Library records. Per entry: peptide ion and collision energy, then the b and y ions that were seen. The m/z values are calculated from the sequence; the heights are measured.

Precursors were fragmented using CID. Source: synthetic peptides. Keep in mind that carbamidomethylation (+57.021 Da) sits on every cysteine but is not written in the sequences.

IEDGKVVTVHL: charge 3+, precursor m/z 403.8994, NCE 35
484.2822[1.00] [y9 2+] 548.8035[0.55] [y10 2+] 539.7982[0.21] [b10 2+] 243.1339[0.18] [b2] 469.2769[0.11] [y4] 358.1609[0.08] [b3]
568.3453[0.05] [y5] 334.2105[0.04] [y6 2+] 269.1608[0.03] [y2] 471.2687[0.03] [b9 2+] 321.6765[0.02] [b6 2+] 368.2292[0.02] [y3]
543.2773[0.02] [b5] 667.4138[0.02] [y6] 132.1019[0.01] [y1] 284.6763[0.01] [y5 2+] 371.2107[0.01] [b7 2+] 642.3457[0.01] [b6]

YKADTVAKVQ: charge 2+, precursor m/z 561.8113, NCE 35
831.4570[1.00] [y8] 544.3453[0.39] [y5] 292.1656[0.29] [b2] 480.2797[0.25] [y9 2+] 760.4199[0.25] [y7] 976.5462[0.23] [b9]
445.2769[0.22] [y4] 645.3930[0.22] [y6] 478.2296[0.20] [b4] 749.3828[0.18] [b7] 877.4778[0.16] [b8] 488.7767[0.15] [b9 2+]
678.3457[0.15] [b6] 374.2398[0.10] [y3] 246.1448[0.09] [y2] 363.2027[0.09] [b3] 579.2773[0.05] [b5] 959.5520[0.04] [y9]
375.1951[0.02] [b7 2+] 439.2425[0.01] [b8 2+]

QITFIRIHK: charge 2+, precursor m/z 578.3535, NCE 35
914.5571[1.00] [y7] 505.3007[0.40] [b8 2+] 514.3242[0.40] [y8 2+] 1009.5942[0.40] [b8] 553.3569[0.20] [y4] 813.5094[0.20] [y6]
872.5353[0.20] [b7]

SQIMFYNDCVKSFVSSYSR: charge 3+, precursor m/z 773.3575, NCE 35
1051.9873[1.00] [y17 2+] 995.4453[0.95] [y16 2+] 929.9250[0.53] [y15 2+] 856.3909[0.30] [y14 2+] 698.3468[0.18] [y6] 599.2784[0.11] [y5]
329.1819[0.07] [b3] 860.3971[0.07] [b14 2+] 607.2908[0.06] [b5] 660.3243[0.05] [y11 2+] 717.8377[0.05] [y12 2+] 737.3287[0.05] [b12 2+]
932.4472[0.05] [y8] 810.8629[0.04] [b13 2+] 460.2224[0.03] [b4] 512.2463[0.03] [y4] 530.7747[0.03] [y9 2+] 845.4152[0.03] [y7]
903.9131[0.03] [b15 2+] 425.2143[0.02] [y3] 947.4291[0.02] [b16 2+] 999.4241[0.02] [b8] 1072.4768[0.02] [b18 2+] 1258.5231[0.02] [b10]
1028.9608[0.01] [b17 2+]

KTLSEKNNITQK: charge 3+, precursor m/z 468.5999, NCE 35
638.3488[1.00] [y11 2+] 587.8250[0.33] [y10 2+] 531.2829[0.12] [y9 2+] 376.2191[0.10] [y3] 629.3435[0.10] [b11 2+] 603.3461[0.06] [y5]
489.3031[0.05] [y4] 717.3890[0.05] [y6] 423.2456[0.04] [y7 2+] 687.4036[0.03] [b6] 230.1499[0.02] [b2] 359.1981[0.02] [y6 2+]
514.7904[0.02] [b9 2+] 559.3086[0.02] [b5] 147.1128[0.01] [y1] 487.7669[0.01] [y8 2+] 565.3142[0.01] [b10 2+]

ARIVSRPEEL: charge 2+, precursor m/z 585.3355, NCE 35
455.2669[1.00] [b8 2+] 519.7881[0.95] [b9 2+] 942.5255[0.76] [y8] 829.4414[0.52] [y7] 487.2399[0.38] [y4] 730.3730[0.38] [y6]
342.2192[0.33] [b6 2+] 228.1455[0.19] [b2] 440.2980[0.19] [b4] 683.4311[0.19] [b6] 527.3300[0.10] [b5] 549.8170[0.10] [y9 2+]
390.7456[0.05] [b7 2+] 643.3409[0.05] [y5]

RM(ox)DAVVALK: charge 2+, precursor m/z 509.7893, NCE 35
759.3818[1.00] [b7] 872.4658[0.90] [b8] 688.3447[0.49] [b6] 600.4079[0.28] [y6] 331.2340[0.24] [y3] 380.1945[0.23] [b7 2+]
589.2762[0.23] [b5] 260.1969[0.21] [y2] 419.1707[0.19] [b3] 344.6760[0.14] [b6 2+] 430.3024[0.12] [y4] 147.1128[0.07] [y1]
436.7366[0.05] [b8 2+] 490.2079[0.04] [b4] 862.4703[0.04] [y8] 304.1438[0.03] [b2] 715.4349[0.03] [y7] 431.7388[0.02] [y8 2+]
529.3708[0.02] [y5] 300.7076[0.01] [y6 2+]

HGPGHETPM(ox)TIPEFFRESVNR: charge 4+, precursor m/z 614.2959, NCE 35
580.2909[1.00] [y14 3+] 640.8228[0.47] [y10 2+] 747.8886[0.28] [y12 2+] 869.9327[0.23] [y14 2+] 716.3110[0.19] [b7] 527.7751[0.15] [y8 2+]
754.0320[0.12] [y19 3+] 773.0392[0.12] [y20 3+] 358.6592[0.11] [b7 2+] 587.7691[0.07] [b11 2+] 821.4063[0.06] [y13 2+] 486.2208[0.05] [b5]
349.1619[0.04] [b4] 480.7032[0.04] [b9 2+] 697.3647[0.04] [y11 2+] 195.0876[0.03] [b2] 308.1353[0.03] [b6 2+] 531.2271[0.03] [b10 2+]
592.2964[0.03] [y9 2+] 984.9778[0.03] [y16 2+] 243.6140[0.02] [b5 2+] 700.8168[0.02] [b13 2+] 702.6740[0.02] [y17 3+] 760.4060[0.02] [y6]
774.3510[0.02] [b14 2+] 813.3638[0.02] [b8] 920.4565[0.02] [y15 2+] 427.5509[0.01] [y10 3+] 475.2623[0.01] [y4] 547.9399[0.01] [y13 3+]

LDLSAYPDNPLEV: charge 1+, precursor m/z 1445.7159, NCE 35
783.3883[1.00] [y7] 1328.6368[0.48] [b12] 946.4517[0.45] [y8] 989.4575[0.21] [b9] 1199.5942[0.14] [b11] 1017.4888[0.09] [y9]
1217.6049[0.07] [y11] 663.3348[0.06] [b6] 1104.5208[0.05] [y10] 457.2657[0.04] [y4] 571.3086[0.03] [y5] 1086.5103[0.03] [b10]
760.3876[0.02] [b7] 875.4146[0.02] [b8]

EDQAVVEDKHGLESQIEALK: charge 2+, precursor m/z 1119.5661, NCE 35
1087.5994[1.00] [y10] 1046.5133[0.11] [b19 2+] 1224.6583[0.07] [y11] 1352.7533[0.05] [y12] 989.9713[0.04] [b18 2+] 997.5313[0.03] [y18 2+]
1450.6809[0.03] [b13] 771.3519[0.02] [b7] 788.4512[0.02] [y7] 848.4492[0.02] [y15 2+] 897.9835[0.02] [y16 2+] 917.4938[0.02] [y8]
954.4527[0.02] [b17 2+] 1014.4738[0.02] [b9] 1467.7802[0.02] [y13] 1596.8228[0.02] [y14] 1695.8912[0.02] [y15] 373.1354[0.01] [b3]
444.1725[0.01] [b4] 543.2409[0.01] [b5] 642.3093[0.01] [b6] 886.3788[0.01] [b8] 1055.0448[0.01] [y19 2+] 1321.6383[0.01] [b12]

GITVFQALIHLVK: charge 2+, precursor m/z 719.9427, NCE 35
634.8899[1.00] [y11 2+] 496.3242[0.82] [y4] 1068.6564[0.82] [y9] 609.4083[0.55] [y5] 921.5880[0.55] [y8] 584.3661[0.50] [y10 2+]
1292.7725[0.50] [b12] 691.4319[0.45] [y12 2+] 793.5294[0.45] [y7] 540.8137[0.41] [b10 2+] 646.3559[0.32] [b6] 1193.7041[0.32] [b11]
534.8318[0.27] [y9 2+] 943.5612[0.27] [b9] 1080.6200[0.27] [b10] 359.2653[0.23] [y3] 830.4771[0.23] [b8] 1167.7249[0.23] [y10]
272.1605[0.18] [b3] 597.3557[0.18] [b11 2+] 371.2289[0.14] [b4] 518.2973[0.14] [b5] 397.2683[0.09] [y7 2+] 246.1812[0.05] [y2]
461.2976[0.05] [y8 2+]